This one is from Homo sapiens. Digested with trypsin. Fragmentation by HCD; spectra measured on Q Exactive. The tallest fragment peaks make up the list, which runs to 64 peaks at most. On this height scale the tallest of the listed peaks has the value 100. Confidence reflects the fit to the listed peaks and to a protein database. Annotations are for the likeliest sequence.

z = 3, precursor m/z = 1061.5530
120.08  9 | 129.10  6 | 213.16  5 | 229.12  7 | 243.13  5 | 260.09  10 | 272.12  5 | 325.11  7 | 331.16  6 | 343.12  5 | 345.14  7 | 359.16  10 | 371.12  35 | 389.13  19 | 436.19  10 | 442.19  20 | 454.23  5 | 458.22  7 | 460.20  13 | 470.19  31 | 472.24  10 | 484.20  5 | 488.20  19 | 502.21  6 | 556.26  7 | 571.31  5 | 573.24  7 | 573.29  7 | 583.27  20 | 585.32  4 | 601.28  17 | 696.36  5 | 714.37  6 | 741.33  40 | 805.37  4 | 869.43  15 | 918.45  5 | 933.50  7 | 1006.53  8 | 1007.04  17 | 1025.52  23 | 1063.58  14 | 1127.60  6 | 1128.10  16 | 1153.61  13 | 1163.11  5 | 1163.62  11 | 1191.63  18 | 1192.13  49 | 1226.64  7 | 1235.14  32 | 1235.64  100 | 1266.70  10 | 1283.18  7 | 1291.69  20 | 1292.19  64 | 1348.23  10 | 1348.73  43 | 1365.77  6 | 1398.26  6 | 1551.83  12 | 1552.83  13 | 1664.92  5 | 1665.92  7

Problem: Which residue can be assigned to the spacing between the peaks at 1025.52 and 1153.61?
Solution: Difference 128.09, in line with lysine (K) (residue mass 128.09).

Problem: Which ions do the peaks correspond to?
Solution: imm. F = 120.08 | y1-H2O = 129.10 | int(VL) = 213.16 | int(EV) = 229.12 | int(EI) = 243.13 | int(SGD) = 260.09 | int(GDV) = 272.12 | int(SGAE) = 345.14 | int(SGDV) = 359.16 | b4-H2O = 371.12 | b4 = 389.13 | y3 = 436.19 | a5 = 460.20 | b5-H2O = 470.19 | b5 = 488.20 | y4 = 573.24 | a6 = 573.29 | b6-H2O = 583.27 | b6 = 601.28 | b7-H2O = 696.36 | b7 = 714.37 | y6 = 741.33 | y7 = 869.43 | y18²⁺ = 1006.53 | y18²⁺ iso1 = 1007.04 | y9 = 1025.52 | y20²⁺ = 1127.60 | y20²⁺ iso1 = 1128.10 | y10 = 1153.61 | y21²⁺ = 1163.11 | y21²⁺ iso1 = 1163.62 | y22²⁺ = 1191.63 | y22²⁺ iso1 = 1192.13 | y23-NH3²⁺ = 1226.64 | y23²⁺ = 1235.14 | y11 = 1266.70 | y24-NH3²⁺ = 1283.18 | y24²⁺ = 1291.69 | y25²⁺ = 1348.23 | y12-NH3 = 1348.73 | y12 = 1365.77 | y14 = 1551.83 | y14 iso1 = 1552.83 | y15 = 1664.92 | y15 iso1 = 1665.92

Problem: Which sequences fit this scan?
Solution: ESGDVLLSGAEIFAELGEVIKGVKPAHC(+57.02)EK (secure)

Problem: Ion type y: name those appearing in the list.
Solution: y3, y4, y6, y7, y9, y10, y11, y12, y14, y15, y18, y20, y21, y22, y23, y24 and y25.

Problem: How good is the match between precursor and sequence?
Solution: The error is +1.3 ppm, given a calculated m/z of 1061.5516.

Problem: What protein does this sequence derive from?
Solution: Ketimine reductase mu-crystallin (CRYM, Q14894), residues 257 to 286.

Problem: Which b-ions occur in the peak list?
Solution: b4, b5, b6 and b7.